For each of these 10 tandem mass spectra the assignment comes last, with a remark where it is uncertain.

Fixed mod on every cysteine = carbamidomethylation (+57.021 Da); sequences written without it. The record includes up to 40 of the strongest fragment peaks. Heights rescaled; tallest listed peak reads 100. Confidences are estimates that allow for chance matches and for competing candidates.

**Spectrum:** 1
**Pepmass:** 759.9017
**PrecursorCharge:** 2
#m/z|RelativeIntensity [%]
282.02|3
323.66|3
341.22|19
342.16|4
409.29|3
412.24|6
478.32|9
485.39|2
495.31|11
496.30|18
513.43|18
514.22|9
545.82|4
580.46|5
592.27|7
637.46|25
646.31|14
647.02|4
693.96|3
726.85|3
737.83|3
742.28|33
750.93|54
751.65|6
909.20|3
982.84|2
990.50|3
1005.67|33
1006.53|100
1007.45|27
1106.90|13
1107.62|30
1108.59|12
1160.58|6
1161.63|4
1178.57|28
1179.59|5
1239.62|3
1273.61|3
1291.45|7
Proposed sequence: NLLATPSANN[+0.9840]LFSR, probability 75%; NLLATPSAN[+0.9840]NLFSR, probability 20%
Ions assigned, assuming the first: y9 (1006.53), precursor-H2O++ (750.93), y10 (1107.62), y11 (1178.57), y9 iso1 (1007.45), y5 (637.46), b3 (341.22), b5-NH3 (496.30), b5 (513.43), y12++ (646.31), y10 iso1 (1108.59), b5-H2O (495.31), b6-H2O (592.27), b4 (412.24), y11-H2O (1160.58), y11 iso1 (1179.59), y13-H2O++ (693.96), y3 (409.29), b12-H2O (1239.62), y12-H2O (1273.61), a5 (485.39)

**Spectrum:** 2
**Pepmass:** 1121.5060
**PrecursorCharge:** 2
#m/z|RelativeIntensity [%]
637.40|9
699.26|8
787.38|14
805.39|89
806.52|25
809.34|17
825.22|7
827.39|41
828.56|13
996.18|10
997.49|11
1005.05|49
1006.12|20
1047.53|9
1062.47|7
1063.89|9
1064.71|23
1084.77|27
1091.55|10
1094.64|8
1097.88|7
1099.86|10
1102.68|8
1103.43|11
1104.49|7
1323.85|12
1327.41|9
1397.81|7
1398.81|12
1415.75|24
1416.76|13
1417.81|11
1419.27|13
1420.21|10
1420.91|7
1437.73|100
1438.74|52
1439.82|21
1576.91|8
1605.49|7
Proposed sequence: DANTVLTSIHTFDPAAGCDSK plus a sodium ion in place of a proton (+21.982 Da), site not determined, probability 40%
Ions assigned: b13 (1437.73), y8 (805.39), b13 iso1 (1438.74), b19++ (1005.05), y8 iso1 (806.52), y8-H2O (787.38), y6 (637.40), y12 (1327.41), y20++ (1063.89)

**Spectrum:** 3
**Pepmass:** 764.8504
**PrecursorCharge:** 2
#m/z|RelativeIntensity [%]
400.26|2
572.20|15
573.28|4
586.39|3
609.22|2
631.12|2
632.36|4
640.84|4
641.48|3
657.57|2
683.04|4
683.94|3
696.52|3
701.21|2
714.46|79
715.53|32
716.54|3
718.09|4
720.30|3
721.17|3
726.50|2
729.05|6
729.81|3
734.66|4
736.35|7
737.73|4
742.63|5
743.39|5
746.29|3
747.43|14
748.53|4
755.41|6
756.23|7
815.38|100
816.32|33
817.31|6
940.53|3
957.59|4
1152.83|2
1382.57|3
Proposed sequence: TFEGDQDPGVQSVK with a sodium ion in place of a proton (+21.982 Da) (unlocalised), probability 40%
Ions assigned: b7 (815.38), y7 (714.46), b7 iso1 (816.32), y7 iso1 (715.53), b5 (572.20), y9 (957.59), b5 iso1 (573.28), y12++ (640.84), b13 (1382.57), y9-NH3 (940.53), y7-H2O (696.52), b3 (400.26)

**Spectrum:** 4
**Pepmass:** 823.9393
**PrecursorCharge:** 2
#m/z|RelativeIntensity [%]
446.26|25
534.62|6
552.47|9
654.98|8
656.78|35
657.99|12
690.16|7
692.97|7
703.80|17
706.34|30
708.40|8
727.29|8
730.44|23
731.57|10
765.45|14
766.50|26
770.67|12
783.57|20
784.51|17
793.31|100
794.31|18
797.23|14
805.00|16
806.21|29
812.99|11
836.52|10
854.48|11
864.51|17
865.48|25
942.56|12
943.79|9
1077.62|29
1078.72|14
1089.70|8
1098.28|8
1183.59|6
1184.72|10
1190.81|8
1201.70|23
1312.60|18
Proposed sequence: ILQ[+0.9840]TINVASPYPDSK, probability 85%
Elemental formula: C74H119N17O25 | Matched intensity: 54% | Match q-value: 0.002
Ions assigned: y7 (793.31), y6 (706.34), y10 (1077.62), b7-NH3 (766.50), y4 (446.26), b11 (1201.70), b7 (783.57), y7 iso1 (794.31), y8 (864.51), b7-H2O (765.45), y10 iso1 (1078.72), b8 (854.48), b11-NH3 (1184.72), b8-H2O (836.52), b5-H2O (552.47), y11 (1190.81), b11-H2O (1183.59)

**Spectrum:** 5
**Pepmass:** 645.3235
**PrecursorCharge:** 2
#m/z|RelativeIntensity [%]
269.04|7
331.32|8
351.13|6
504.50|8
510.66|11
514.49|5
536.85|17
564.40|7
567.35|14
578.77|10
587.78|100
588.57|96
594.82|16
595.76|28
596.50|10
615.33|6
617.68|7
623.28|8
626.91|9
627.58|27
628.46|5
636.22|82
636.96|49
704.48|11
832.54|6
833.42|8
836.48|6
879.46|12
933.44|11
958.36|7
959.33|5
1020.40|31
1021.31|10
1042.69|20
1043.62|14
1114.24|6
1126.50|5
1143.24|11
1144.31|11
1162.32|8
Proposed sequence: unknown

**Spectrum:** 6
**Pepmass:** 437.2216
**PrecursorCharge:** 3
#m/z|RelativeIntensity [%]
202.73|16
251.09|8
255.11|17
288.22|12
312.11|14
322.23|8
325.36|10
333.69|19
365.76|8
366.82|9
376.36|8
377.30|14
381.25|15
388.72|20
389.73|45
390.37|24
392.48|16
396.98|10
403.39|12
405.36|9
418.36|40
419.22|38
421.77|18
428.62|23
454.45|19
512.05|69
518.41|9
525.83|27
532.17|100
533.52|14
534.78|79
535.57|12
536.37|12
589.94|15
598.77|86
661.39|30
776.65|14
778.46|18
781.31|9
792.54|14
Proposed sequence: IKFEMEQ[+0.9840]N[+0.9840]LR, probability 99%
Elemental formula: C57H92N14O19S | Matched intensity: 55%
Ions assigned: y4 (532.17), y9++ (598.77), y8++ (534.78), b8++ (512.05), b6++ (389.73), y5 (661.39), b7++ (454.45), b6 (778.46), y6 (792.54), y3 (403.39), y2 (288.22), b5++ (325.36), y6++ (396.98), b4 (518.41), y5-H2O++ (322.23)

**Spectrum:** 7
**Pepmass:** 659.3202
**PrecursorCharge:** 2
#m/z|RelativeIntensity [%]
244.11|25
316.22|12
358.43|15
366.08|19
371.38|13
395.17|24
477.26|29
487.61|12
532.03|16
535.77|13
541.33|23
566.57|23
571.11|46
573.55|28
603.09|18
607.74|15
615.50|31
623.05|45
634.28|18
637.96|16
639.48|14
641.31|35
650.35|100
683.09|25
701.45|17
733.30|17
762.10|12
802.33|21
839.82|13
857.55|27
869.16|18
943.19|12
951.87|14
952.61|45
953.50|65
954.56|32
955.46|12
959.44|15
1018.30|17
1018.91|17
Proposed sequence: N[+0.9840]ALESYTYSLR, probability 55%
Ions assigned: precursor-H2O++ (650.35), y9++ (566.57), y6 (802.33), y8 (1018.30), y5 (639.48), b8 (943.19)

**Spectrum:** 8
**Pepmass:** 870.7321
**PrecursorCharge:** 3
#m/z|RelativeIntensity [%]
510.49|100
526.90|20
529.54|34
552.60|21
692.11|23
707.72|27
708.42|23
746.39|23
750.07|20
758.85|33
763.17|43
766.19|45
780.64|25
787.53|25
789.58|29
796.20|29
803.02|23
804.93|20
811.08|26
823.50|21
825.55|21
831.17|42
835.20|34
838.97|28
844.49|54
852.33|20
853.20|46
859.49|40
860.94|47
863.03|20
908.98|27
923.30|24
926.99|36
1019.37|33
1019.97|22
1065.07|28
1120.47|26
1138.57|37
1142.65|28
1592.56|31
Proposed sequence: ISVQDASGTNNANFATPADGTSGQMR, probability 60%
Ions assigned: y10++ (510.49), b9 (859.49), y18++ (926.99), y10 (1019.37), b16++ (796.20), y11 (1120.47), b16-H2O++ (787.53)

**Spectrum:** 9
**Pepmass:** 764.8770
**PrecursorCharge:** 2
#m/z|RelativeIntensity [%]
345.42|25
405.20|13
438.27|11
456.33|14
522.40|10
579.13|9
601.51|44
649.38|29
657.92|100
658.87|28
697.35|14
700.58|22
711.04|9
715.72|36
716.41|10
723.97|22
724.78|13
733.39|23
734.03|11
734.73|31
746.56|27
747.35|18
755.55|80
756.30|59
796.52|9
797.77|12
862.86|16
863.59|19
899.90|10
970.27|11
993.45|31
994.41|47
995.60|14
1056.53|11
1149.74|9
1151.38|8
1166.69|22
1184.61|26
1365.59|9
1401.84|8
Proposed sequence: VNTGYMFN[+0.9840]KQPTK, probability 90%; VN[+0.9840]TGYMFNKQPTK, probability 5%
Elemental formula: C68H105N17O21S | Matched intensity: 42%
Ions assigned, assuming the first: precursor-H2O++ (755.55), y8 (994.41), y5 (601.51), y12++ (715.72), b6-NH3 (649.38), b10 (1184.61), y3 (345.42), b10-H2O (1166.69), y7 (863.59), y4-NH3 (456.33), y8 iso1 (995.60), b9 (1056.53), y6 (716.41), b7-NH3 (796.52)

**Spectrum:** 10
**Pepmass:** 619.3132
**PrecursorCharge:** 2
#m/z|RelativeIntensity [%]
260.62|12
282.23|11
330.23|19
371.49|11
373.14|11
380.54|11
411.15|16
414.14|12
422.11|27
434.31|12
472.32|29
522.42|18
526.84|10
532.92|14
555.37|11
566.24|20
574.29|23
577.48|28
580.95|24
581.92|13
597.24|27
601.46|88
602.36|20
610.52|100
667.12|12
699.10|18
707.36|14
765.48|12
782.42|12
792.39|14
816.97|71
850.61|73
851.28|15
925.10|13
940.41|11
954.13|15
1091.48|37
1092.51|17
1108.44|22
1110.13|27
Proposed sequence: GQVDLWEQIK with a sodium ion in place of a proton (+21.982 Da) (unlocalised), probability 60%
Ions assigned: precursor-H2O++ (610.52), b7 (850.61), b9 (1091.48), b9 iso1 (1092.51), y5-H2O (707.36), y8++ (526.84)

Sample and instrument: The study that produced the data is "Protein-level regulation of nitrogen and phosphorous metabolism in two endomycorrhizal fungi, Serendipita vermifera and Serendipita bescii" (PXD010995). The analysed material came from Serendipita vermifera MAFF 305830. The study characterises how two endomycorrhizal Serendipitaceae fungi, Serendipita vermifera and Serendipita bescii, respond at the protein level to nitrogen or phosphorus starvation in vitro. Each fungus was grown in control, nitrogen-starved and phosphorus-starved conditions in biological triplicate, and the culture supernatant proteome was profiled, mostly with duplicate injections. Proteins were proteolysed with trypsin. Fragment tolerance: 0.5 m/z.